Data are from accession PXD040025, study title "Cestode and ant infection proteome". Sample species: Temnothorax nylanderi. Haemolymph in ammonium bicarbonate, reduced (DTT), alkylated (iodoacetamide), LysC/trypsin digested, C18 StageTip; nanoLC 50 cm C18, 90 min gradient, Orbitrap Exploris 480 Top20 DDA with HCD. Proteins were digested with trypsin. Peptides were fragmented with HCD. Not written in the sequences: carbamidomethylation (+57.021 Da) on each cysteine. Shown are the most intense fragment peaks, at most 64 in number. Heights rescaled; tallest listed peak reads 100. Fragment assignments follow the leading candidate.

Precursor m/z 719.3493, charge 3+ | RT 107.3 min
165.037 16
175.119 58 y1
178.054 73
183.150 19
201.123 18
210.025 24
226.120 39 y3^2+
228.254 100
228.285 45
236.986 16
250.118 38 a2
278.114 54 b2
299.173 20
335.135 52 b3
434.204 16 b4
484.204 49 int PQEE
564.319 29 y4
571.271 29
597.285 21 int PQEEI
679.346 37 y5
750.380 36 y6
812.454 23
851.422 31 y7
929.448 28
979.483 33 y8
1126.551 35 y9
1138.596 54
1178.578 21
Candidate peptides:
- NYGVPQEEIFQTADLFER | 99%
Mods: none | Formula: C97H142N24O32 | Error: +1.8 ppm | Bonds covered: 11 of 17 | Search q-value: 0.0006 | Neutral mass: 2155.026 Da